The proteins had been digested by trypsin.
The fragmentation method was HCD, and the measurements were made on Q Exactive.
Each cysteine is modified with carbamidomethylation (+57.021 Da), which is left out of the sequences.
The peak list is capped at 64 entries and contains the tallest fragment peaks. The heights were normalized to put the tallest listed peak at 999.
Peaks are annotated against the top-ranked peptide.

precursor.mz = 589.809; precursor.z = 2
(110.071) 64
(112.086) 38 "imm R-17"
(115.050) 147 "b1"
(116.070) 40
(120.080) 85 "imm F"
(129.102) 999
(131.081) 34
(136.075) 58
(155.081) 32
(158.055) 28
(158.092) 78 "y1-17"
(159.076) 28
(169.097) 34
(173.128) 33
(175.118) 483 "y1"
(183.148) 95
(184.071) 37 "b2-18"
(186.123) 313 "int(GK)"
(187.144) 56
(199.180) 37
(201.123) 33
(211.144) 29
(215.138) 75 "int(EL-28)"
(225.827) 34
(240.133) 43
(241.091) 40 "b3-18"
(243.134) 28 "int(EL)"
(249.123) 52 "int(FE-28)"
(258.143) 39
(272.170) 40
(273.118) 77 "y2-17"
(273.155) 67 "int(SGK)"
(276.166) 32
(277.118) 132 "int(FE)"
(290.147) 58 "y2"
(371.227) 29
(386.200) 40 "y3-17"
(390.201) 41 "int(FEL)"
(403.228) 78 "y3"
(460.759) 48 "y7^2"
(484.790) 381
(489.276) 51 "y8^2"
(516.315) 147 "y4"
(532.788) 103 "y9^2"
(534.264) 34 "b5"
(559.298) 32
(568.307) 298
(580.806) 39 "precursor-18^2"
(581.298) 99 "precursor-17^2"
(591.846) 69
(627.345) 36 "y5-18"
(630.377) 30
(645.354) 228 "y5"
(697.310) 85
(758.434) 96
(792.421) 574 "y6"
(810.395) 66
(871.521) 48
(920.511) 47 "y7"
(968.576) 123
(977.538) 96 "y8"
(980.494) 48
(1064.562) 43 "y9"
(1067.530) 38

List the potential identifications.
[Carbamyl]-ASGKFELLDR [90%]

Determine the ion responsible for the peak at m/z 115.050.
The m/z 115.050 peak is b1, meaning the first residue (A), charge 1+.

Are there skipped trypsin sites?
The count is 1, after K4.

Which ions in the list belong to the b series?
b1 and b5.